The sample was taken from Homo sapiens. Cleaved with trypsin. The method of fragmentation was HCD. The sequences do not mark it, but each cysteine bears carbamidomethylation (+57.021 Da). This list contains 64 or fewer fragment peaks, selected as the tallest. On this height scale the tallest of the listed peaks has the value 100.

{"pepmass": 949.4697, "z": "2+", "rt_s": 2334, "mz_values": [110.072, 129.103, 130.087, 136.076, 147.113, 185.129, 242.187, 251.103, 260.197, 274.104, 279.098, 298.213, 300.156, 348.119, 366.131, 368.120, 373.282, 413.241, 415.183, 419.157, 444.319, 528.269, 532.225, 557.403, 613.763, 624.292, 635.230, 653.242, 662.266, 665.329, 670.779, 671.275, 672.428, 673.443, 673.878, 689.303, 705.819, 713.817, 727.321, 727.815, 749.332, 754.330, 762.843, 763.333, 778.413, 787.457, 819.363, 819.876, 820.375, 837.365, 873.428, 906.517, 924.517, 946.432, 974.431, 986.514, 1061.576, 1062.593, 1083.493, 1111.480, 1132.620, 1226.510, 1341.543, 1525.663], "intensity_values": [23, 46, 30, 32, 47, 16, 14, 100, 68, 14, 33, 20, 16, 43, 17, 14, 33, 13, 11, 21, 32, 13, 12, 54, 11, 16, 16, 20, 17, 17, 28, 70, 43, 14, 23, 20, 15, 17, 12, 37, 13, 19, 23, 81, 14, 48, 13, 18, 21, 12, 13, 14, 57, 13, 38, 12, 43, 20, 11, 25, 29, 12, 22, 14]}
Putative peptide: DYSADTLAHHN(+0.98)DIALLK (99%)
Modified residues: deamidation on N11; Molecular formula: C83H128N22O29; Monoisotopic mass: 1896.9218 Da; Mass error: +1.6 ppm; Intensity explained: 83%; Backbone bonds with an ion: 14 of 16; Protein match: Urokinase-type plasminogen activator (PLAU, P00749); Protein positions: 264-280; Observed mass: 1896.925 Da; Stretches of unproven order: D1-Y2, A4-D5
Peaks accounted for: 110.07 (imm(H)); 129.10 (y1-H2O); 130.09 (y1-NH3); 136.08 (imm(Y)); 147.11 (y1); 185.13 (int LA); 242.19 (y2-H2O); 251.10 (a2); 260.20 (y2); 274.10 (int SAD); 279.10 (b2); 298.21 (int IAL); 300.16 (int DIA); 348.12 (b3-H2O); 366.13 (b3); 368.12 (int HN(+0.98)D); 373.28 (y3); 413.24 (int DIAL); 415.18 (int N(+0.98)DIA); 419.16 (b4-H2O); 444.32 (y4); 557.40 (y5); 613.76 (b11 2+); 635.23 (b6-H2O); 653.24 (b6); 662.27 (b12-H2O 2+); 671.28 (b12 2+); 672.43 (y6); 673.88 (y12 2+); 727.82 (b13 2+); 754.33 (b14-H2O 2+); 763.33 (b14 2+); 787.46 (y7); 819.88 (b15 2+); 820.38 (b15 2+ iso1); 837.37 (b8); 924.52 (y8); 946.43 (a9); 974.43 (b9); 1061.58 (y9); 1083.49 (a10); 1111.48 (b10); 1132.62 (y10); 1226.51 (b11); 1341.54 (b12); 1525.66 (b14)